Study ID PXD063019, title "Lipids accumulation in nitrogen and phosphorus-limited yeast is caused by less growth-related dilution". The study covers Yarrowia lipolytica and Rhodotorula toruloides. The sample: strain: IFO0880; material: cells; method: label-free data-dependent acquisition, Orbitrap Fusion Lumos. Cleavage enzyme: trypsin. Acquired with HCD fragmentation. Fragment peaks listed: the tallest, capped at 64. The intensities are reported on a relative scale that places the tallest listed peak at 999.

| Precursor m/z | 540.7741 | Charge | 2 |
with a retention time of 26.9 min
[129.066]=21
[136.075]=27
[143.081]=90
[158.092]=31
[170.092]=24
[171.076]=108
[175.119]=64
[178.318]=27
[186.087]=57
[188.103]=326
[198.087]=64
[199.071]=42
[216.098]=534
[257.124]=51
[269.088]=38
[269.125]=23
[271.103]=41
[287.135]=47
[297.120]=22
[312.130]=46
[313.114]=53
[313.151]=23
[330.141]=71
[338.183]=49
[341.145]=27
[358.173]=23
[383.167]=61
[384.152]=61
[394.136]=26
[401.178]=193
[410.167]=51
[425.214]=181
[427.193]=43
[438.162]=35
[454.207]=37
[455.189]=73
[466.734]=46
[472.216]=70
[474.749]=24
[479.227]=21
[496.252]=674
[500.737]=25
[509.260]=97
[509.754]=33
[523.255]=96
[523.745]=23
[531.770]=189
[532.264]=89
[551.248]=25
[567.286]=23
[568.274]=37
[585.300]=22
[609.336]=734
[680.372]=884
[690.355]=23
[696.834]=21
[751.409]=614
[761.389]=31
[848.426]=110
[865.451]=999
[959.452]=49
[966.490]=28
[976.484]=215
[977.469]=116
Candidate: NTNAAIASYR (confidence 0.99)
Modifications: none | Formula: C45H73N15O16 | Calculated mass: 1079.5360 Da | Error: -2.1 ppm | Matched intensity: 84% | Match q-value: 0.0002 | Observed mass: 1079.534 Da
Labelled peaks:
136.075 imm Y
143.081 internal AA
158.092 y1-17
175.119 y1
186.087 internal NA
188.103 a2
198.087 b2-18
199.071 b2-17
216.098 b2
257.124 internal NAA
269.125 internal TNA-18
287.135 internal TNA
312.130 b3-18
313.114 b3-17
330.141 b3
338.183 y2
358.173 internal TNAA
383.167 b4-18
384.152 b4-17
401.178 b4
425.214 y3
454.207 b5-18
455.189 b5-17
472.216 b5
474.749 y9-18^2
479.227 y4-17
496.252 y4
531.770 precursor-18^2
532.264 precursor-17^2
567.286 b6-18
568.274 b6-17
585.300 b6
609.336 y5
680.372 y6
751.409 y7
848.426 y8-17
865.451 y8